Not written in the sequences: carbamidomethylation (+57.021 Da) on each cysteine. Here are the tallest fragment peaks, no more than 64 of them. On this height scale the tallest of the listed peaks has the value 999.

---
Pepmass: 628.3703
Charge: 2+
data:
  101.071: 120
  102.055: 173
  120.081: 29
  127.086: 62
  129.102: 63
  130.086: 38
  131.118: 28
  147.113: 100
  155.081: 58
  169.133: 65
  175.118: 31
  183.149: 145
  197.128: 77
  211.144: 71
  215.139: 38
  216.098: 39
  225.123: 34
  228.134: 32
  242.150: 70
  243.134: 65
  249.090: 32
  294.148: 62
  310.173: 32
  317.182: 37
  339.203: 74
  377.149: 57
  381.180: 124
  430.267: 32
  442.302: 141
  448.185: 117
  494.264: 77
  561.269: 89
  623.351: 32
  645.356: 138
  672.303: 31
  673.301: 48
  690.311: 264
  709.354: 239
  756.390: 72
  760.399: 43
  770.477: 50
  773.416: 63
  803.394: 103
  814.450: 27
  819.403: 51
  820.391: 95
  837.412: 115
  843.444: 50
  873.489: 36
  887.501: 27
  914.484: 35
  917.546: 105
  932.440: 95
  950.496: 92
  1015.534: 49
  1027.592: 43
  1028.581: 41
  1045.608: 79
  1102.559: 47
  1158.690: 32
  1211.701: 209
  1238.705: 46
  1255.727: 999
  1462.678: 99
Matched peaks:
147.113 → y1 +K
442.302 → y4 +PVV
770.477 → y7 +NTL
917.546 → y8 +F
1045.608 → y9 +Q
1158.690 → y10 +L
211.144 → b2 +PL
339.203 → b3 +Q
814.450 → b7
129.102 → y1-H2O
130.086 → y1-NH3
1027.592 → y9-H2O
1028.581 → y9-NH3
183.149 → a2
101.071 → immonium Q
120.081 → immonium F
Peptide call: PLQFNTLPVVK, probability 0.90
Mods: none
Calculated mass: 1254.7336 Da
Error: -6.0 ppm
Cleavages seen: 6 of 10
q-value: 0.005
Precursor neutral mass: 1254.726 Da

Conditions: Sample: Nicotiana benthamiana. Sample conditions: material: leaf nuclear fractions and isolated Cajal bodies; extract: fluorescence-activated sorted nuclei and particles, crosslink reversed; method: label-free, Orbitrap Exploris 480, top20 HCD; pooled peak list. Enzyme used for proteolysis: trypsin. The software merged each recognised isotope cluster into one peak at charge 1.